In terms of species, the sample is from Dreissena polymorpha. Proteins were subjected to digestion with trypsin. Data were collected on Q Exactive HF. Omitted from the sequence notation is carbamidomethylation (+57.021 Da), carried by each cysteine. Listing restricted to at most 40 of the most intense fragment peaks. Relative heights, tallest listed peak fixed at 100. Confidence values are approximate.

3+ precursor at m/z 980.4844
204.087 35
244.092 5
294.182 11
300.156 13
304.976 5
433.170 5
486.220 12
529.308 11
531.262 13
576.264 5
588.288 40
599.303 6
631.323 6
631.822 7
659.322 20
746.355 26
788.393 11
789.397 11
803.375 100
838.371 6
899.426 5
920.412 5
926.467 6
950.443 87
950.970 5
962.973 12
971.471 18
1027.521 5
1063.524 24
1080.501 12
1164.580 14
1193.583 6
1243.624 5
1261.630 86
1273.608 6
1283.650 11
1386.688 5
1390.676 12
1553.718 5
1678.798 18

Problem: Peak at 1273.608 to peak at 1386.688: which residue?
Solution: The peaks are 113.080 apart, matching leucine or isoleucine (L/I) with residue mass 113.084.

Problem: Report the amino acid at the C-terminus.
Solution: Arginine, i.e. R.

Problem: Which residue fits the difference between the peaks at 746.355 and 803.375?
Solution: Peak-to-peak difference 57.020; matches glycine (G), residue mass 57.021.

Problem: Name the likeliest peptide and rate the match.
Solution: GEGELLGGKPYGDLYEPTLFGSAGGGAGGGR
Estimated confidence: strong, 90%

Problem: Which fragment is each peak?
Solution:
244.092 b3
300.156 int(GEL)
433.170 int(PYGD)
486.220 b5
531.262 y7
588.288 y8
599.303 b6
631.323 y15 2+
631.822 y15 2+ isotope
659.322 y9
746.355 y10
803.375 y11
950.443 y12
1063.524 y13
1164.580 y14
1243.624 y15-H2O
1261.630 y15
1273.608 b13
1386.688 b14
1390.676 y16
1553.718 y17
1678.798 b16